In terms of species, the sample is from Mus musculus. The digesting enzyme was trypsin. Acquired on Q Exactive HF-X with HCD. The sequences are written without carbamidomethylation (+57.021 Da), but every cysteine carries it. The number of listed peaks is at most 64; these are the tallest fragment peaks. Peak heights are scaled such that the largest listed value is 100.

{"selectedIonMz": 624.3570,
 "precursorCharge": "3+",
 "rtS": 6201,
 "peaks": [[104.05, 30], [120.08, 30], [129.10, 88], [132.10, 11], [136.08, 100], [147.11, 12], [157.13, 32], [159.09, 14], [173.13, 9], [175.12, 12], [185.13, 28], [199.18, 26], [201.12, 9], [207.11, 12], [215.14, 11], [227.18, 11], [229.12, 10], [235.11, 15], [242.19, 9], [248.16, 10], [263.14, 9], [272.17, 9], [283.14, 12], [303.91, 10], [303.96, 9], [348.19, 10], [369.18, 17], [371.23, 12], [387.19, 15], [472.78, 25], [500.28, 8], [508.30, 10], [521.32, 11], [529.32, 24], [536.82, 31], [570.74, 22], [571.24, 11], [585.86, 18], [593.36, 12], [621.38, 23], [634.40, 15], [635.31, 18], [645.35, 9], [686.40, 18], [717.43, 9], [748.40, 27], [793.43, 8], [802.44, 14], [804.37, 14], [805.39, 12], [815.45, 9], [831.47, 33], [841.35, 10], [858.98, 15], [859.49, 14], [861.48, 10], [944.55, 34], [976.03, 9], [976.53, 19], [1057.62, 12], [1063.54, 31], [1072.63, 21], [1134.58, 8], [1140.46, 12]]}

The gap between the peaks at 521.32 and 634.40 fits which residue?
Gap of 113.08 observed, consistent with residue mass 113.08 for leucine or isoleucine (L/I).

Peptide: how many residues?
17 residues long.

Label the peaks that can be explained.
y10^2 at 536.82 | imm(F) at 120.08 | y10 at 1072.63 | y12^2 at 686.40 | b4-H2O at 369.18 | b4 at 387.19 | y5 at 634.40 | imm(W) at 159.09 | y1 at 175.12 | y11^2 at 593.36 | y4 at 521.32 | y9^2 at 508.30 | b2 at 229.12 | a2 at 201.12 | b5 at 500.28

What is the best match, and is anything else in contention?
LDGTIWLGPNAVLAFKR (confidence 99%)

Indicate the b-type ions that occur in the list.
b2, b4 and b5.

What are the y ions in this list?
y1, y4, y5, y9, y10, y11 and y12.

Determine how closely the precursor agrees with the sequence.
Theoretical m/z = 624.3561, thus error = +1.4 ppm.

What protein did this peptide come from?
L-2-hydroxyglutarate dehydrogenase, mitochondrial (L2hgdh, Q91YP0), residues 320 to 336.